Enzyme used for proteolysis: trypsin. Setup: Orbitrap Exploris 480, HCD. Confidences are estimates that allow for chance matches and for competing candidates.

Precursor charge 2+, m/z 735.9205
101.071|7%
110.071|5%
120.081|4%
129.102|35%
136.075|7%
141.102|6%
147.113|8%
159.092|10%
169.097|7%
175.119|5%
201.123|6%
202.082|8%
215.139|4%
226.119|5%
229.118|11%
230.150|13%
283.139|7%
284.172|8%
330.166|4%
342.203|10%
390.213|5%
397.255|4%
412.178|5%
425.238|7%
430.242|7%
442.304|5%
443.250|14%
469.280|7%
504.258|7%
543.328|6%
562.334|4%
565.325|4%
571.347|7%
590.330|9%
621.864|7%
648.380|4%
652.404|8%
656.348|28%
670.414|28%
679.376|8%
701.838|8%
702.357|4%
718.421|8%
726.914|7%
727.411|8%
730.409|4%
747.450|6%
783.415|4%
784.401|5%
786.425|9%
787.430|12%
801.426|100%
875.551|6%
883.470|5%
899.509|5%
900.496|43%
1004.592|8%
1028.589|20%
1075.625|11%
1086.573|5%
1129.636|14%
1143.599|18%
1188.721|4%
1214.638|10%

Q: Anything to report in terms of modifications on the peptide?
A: No, there is none to report.

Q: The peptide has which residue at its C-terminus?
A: Lysine (K).

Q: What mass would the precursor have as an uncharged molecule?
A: 1469.826 Da, calculated as (m/z − 1.00728) × 2.

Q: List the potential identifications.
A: LDLTKVPTVNGWK [0.99]

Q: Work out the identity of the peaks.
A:
129.102: y1-18
147.113: y1
159.092: imm(W)
201.123: a2
215.139: int LT
229.118: b2
230.150: int TK
330.166: int DLT
342.203: b3
390.213: y3
425.238: b4-18
442.304: int LTKV
443.250: b4
504.258: y4
565.325: y10^2
571.347: b5
621.864: y11^2
652.404: b6-18
670.414: b6
679.376: y12^2
726.914: precursor-18^2
727.411: precursor-17^2
783.415: y7-18
784.401: y7-17
801.426: y7
883.470: y8-17
900.496: y8
1028.589: y9
1129.636: y10
Probably mixed in: SAPAGGELGWISPAR/2 at m/z 734.88, with y1 175.119, y4 430.242, y5 543.328, y7 786.425, y8 899.509